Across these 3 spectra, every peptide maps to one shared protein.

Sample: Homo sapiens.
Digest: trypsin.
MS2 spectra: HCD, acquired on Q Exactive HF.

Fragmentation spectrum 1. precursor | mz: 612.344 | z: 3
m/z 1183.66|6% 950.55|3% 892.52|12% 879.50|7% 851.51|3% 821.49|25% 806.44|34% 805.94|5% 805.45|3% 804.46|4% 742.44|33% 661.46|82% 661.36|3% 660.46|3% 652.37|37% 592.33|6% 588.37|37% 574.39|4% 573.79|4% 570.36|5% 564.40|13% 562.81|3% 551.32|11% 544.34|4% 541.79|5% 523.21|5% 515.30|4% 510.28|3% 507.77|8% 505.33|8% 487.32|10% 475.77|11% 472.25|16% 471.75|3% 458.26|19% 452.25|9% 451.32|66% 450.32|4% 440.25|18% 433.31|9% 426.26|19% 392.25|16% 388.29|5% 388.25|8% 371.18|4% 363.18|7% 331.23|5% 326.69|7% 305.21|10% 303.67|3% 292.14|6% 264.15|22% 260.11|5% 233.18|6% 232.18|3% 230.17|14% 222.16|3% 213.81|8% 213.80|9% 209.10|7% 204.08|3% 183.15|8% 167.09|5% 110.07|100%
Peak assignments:
y1: 451.32
y2: 564.40
y3: 661.46
y3++: 331.23
y4: 821.49
y5: 892.52
y6++: 515.30
y8: 1183.66
y8++: 592.33
b1: 452.25
b2: 551.32
b3: 652.37
b5: 806.44
b6++: 472.25
b7++: 507.77
y1-H2O: 433.31
y4-NH3: 804.46
b2-CH4SO: 487.32
b3-CH4SO: 588.37
b5-CH4SO: 742.44
b6-CH4SO: 879.50
int(HA): 209.10
int(PGH): 292.14
int(PGHA): 363.18
int(C[+57.0215]PI): 371.18
int(PGHAC[+57.0215]): 523.21
H immonium: 110.07
tag ion: 305.21
Call: [+304.2071]-M[+15.9949]VTPGHAC[+57.0215]PIK[+304.2071]
Match probability: 0.99

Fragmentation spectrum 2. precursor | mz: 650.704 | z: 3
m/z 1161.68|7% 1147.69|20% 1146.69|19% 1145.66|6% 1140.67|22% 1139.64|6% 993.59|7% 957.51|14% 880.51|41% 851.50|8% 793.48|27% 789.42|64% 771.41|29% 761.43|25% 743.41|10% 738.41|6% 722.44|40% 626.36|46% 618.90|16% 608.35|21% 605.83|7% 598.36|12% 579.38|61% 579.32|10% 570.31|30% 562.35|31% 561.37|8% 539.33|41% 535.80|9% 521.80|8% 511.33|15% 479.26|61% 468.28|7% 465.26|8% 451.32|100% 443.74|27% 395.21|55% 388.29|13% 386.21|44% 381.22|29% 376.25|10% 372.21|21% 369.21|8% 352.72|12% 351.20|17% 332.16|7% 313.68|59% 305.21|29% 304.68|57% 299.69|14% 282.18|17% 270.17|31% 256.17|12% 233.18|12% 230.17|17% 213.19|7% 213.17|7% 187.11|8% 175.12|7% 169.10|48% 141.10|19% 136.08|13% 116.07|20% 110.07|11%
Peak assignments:
y1: 451.32
y2: 579.38
y3: 722.44
y4: 793.48
y5: 880.51
y6: 993.59
y8: 1161.68
b2: 539.33
b2++: 270.17
b3: 626.36
b3++: 313.68
b4: 789.42
b4++: 395.21
b5++: 443.74
b6: 957.51
b6++: 479.26
b7++: 535.80
b8++: 579.32
y2-H2O: 561.37
y2-NH3: 562.35
y3-H2O++: 352.72
b3-H2O: 608.35
b3-H2O++: 304.68
b4-H2O: 771.41
b4-H2O++: 386.21
b8-H2O++: 570.31
b9-H2O++: 605.83
a2: 511.33
a3: 598.36
a4: 761.43
int(PA-CO): 141.10
int(PA): 169.10
int(PAL): 282.18
int(YPA): 332.16
int(PALS): 369.21
H immonium: 110.07
Y immonium: 136.08
tag ion: 305.21
Call: [+304.2071]-PHSYPALSAE[+14.0157]QK[+304.2071]
Match probability: 0.90

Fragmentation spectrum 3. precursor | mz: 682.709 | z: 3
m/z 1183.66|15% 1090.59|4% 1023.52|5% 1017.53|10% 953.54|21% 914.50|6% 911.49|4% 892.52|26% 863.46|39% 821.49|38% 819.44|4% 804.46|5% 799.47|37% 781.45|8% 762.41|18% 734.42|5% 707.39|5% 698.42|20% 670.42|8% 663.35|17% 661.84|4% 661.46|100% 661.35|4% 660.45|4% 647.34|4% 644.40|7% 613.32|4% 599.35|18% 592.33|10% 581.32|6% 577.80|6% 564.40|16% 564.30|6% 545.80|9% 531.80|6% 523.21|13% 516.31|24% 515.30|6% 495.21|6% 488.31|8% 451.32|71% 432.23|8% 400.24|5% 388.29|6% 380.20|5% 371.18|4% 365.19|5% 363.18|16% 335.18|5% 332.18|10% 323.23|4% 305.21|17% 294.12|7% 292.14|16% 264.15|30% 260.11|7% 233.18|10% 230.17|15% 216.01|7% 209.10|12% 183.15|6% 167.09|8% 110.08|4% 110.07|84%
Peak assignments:
y1: 451.32
y2: 564.40
y3: 661.46
y4: 821.49
y5: 892.52
y6++: 515.30
y8: 1183.66
y8++: 592.33
b2: 516.31
b3: 663.35
b4: 762.41
b5: 863.46
b7: 1017.53
b8++: 577.80
b9++: 613.32
y4-NH3: 804.46
b3-CH4SO: 599.35
b4-CH4SO: 698.42
b5-CH4SO: 799.47
b7-CH4SO: 953.54
b8-CH4SO: 1090.59
a2: 488.31
a4: 734.42
int(HA): 209.10
int(PGH): 292.14
int(PGHA): 363.18
int(C[+57.0215]PI): 371.18
int(PGHAC[+57.0215]): 523.21
H immonium: 110.07
tag ion: 305.21
Call: [+304.2071]-PNM[+15.9949]VTPGHAC[+57.0215]PIK[+304.2071]
Match probability: 0.99

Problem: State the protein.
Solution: Fructose-bisphosphate aldolase C (ALDOC, P09972).

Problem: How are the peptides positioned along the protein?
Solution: PHSYPALSAEQK (2-13), PNMVTPGHACPIK (231-243), MVTPGHACPIK (233-243).

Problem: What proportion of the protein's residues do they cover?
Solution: That is 25 of 364 residues, so 7%.